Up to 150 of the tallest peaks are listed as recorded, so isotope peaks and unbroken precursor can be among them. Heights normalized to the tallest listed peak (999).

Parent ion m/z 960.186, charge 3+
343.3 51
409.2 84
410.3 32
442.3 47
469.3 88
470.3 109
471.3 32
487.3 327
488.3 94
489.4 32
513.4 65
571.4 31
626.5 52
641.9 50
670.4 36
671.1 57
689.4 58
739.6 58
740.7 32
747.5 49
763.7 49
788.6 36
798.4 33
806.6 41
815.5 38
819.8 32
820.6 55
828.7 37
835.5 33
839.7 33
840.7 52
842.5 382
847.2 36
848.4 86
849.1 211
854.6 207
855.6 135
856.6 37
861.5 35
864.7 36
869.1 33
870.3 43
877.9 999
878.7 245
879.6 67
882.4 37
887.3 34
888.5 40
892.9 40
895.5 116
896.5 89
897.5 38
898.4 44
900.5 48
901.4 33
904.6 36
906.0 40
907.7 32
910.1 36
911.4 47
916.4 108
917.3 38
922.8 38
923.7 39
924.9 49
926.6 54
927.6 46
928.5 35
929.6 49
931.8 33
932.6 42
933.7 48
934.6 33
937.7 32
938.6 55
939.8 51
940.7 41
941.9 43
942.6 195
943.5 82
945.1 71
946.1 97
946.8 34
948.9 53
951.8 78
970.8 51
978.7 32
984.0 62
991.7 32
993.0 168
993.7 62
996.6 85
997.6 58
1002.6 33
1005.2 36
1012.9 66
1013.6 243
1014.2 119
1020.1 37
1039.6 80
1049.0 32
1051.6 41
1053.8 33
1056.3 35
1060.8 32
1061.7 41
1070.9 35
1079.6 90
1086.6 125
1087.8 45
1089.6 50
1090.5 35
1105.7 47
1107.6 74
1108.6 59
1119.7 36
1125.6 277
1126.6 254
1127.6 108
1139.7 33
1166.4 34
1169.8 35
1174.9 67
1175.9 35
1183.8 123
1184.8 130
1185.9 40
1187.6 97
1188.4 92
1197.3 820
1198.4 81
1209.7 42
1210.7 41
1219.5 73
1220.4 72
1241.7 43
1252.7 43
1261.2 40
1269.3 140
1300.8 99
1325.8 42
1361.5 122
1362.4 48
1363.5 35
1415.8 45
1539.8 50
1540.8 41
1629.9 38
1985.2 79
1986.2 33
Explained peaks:
487.3,y4
798.4,y7 +PVD
895.5,y8 +P
996.6,y9 +T
1125.6,y10 +E
1539.8,y13 +WID
848.4,y14^2+ +R
906.0,y15^2+ +D
343.3,b1 +(+229.16)-L
442.3,b2 +V
513.4,b3 +A
626.5,b4 +L
739.6,b5 +L
854.6,b6 +D
877.9,b13^2+
993.0,b15^2+ +ET
469.3,y4-H2O
470.3,y4-NH3
1187.6,b19-H2O^2+
1183.8,y20^2+ or b9
471.3,y4-NH3 13C
488.3,y4 13C
740.7,b5 13C
855.6,b6 13C
997.6,y9 13C
1540.8,y13 13C
Proposed peptide: (+229.16)-LVALLDTLDRWIDETPPVDQPSR
Estimated probability: 99%
Mods: a TMT 6/10/11-plex tag on the N-terminus | Share of listed intensity explained: 29% | From protein: Serine/threonine-protein phosphatase 2A activator (Ptpa, A0ABK0L0P6) | Protein positions: 77-99 | Protein's organism: Rattus norvegicus | Observed mass: 2877.536 Da

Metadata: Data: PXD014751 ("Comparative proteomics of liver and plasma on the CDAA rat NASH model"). Taxonomy: Rattus norvegicus. Proteins were proteolysed with trypsin. Fragmentation by CID; spectra measured on Orbitrap Fusion Lumos. Expect fragment mass errors of up to 0.5 m/z.